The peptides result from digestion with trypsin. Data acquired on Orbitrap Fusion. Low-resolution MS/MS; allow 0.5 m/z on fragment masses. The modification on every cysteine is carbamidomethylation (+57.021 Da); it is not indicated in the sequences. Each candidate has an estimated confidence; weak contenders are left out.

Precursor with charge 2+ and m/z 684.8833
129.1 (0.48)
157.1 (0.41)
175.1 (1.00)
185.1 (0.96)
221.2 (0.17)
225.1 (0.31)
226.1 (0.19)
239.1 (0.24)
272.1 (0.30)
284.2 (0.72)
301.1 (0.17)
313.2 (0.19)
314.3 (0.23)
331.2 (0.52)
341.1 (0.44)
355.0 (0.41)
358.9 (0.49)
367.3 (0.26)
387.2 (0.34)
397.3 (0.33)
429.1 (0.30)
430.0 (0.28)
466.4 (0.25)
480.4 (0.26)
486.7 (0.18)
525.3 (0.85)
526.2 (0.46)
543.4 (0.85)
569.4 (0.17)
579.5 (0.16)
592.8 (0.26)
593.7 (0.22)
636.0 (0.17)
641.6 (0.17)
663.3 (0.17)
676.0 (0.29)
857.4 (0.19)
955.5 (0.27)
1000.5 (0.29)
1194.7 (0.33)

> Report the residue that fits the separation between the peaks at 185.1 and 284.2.
Measured gap 99.1 versus residue mass 99.1: a match to valine (V).

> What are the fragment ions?
175.1: y(1)+; 331.2: y(2)+; 543.4: y(4)+; 486.7: y(8)++; 592.8: y(10)++; 185.1: b(2)+; 284.2: b(3)+; 397.3: b(4)+; 1194.7: b(11)+; 313.2: y(2)-H2O+; 314.3: y(2)-NH3+; 525.3: y(4)-H2O+; 955.5: y(8)-NH3+; 480.4: b(5)-H2O+; 579.5: b(6)-H2O+; 569.4: a(6)+; 157.1: a(2)+ or y(1)-H2O+; 676.0: parent-H2O++

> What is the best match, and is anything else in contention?
- IAVITVNDPDRR: 0.99